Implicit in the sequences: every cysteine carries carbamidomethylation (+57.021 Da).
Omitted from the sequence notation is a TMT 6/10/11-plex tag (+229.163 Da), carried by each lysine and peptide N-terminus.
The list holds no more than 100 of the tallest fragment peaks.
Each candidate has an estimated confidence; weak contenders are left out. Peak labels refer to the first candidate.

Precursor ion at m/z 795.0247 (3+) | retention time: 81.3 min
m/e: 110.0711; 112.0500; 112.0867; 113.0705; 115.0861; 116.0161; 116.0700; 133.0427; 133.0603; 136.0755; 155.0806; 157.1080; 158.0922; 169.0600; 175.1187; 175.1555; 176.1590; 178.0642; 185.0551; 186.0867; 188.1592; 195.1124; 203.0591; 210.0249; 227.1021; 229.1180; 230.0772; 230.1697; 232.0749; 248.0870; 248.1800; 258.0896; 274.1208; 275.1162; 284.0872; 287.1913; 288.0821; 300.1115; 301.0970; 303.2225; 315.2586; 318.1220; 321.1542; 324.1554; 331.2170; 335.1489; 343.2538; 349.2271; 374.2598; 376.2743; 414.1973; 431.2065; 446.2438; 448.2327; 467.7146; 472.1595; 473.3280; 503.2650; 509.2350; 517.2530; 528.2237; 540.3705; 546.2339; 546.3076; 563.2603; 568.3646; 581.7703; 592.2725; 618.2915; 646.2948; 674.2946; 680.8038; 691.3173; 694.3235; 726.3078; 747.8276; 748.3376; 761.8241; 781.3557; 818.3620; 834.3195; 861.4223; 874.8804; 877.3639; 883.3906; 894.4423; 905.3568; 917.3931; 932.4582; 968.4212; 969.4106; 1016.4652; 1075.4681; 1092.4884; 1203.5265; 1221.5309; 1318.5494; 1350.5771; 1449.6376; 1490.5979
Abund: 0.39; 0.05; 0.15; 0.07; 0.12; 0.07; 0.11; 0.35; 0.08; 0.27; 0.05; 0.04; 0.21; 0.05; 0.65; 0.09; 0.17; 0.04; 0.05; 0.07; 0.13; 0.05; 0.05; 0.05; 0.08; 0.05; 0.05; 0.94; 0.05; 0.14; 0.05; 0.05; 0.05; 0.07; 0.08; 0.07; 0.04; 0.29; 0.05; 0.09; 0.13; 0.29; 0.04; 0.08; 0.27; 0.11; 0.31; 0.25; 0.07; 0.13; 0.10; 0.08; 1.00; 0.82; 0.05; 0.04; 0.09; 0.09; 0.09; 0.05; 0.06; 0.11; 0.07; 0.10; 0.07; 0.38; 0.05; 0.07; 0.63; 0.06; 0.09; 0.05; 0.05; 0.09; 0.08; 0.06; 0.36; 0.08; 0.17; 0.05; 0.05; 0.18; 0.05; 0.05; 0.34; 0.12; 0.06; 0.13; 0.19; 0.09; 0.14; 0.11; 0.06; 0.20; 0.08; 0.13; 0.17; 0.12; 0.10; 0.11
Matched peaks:
mz,ion
175.1187,y1
335.1489,y2
448.2327,y3
563.2603,y4
691.3173,y5
748.3376,y6
861.4223,y7
932.4582,y8
1092.4884,y9
1221.5309,y10
1350.5771,y11
1449.6376,y12
883.3906,y14++
969.4106,y16++
331.2170,b1
446.2438,b2
503.2650,b3
618.2915,b4
467.7146,b6++
517.2530,b7++
581.7703,b8++
646.2948,b9++
726.3078,b10++
761.8241,b11++
818.3620,b12++
968.4212,b15++
157.1080,y1-H2O
158.0922,y1-NH3
318.1220,y2-NH3
431.2065,y3-NH3
546.2339,y4-NH3
674.2946,y5-NH3
1075.4681,y9-NH3
1203.5265,y10-H2O
874.8804,y14-NH3++
917.3931,b6-NH3
1016.4652,b7-NH3
303.2225,a1
186.0867,int(GQ)
229.1180,int(VE)
232.0749,int(CA)
274.1208,int(LC)
288.0821,int(N[Deamidated]GD)
414.1973,int(LGQD)
112.0867,imm. R-NH3
133.0427,imm. C(cam)
230.1697,tag ion
Peptide matches:
1) TN[Deamidated]GDCRVEECALGQDLCR - high
Calculated monoisotopic mass: 2382.0565 Da | Backbone bonds with an ion: 16 of 17 | Protein: Urokinase plasminogen activator surface receptor (PLAUR, Q03405) | Residues: 30-47 | Taxon: Homo sapiens | Measured neutral mass: 2382.052 Da | Residues whose order the peaks leave open: C5-R6

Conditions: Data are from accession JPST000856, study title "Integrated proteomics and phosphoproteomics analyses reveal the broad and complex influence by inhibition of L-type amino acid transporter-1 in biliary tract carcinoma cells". The material is from Homo sapiens. Recorded for this sample: strain: KKU-100; material: biliary tract cancer cells; extract: whole proteome. For digestion, trypsin was used. Mass spectrometer used: Q Exactive.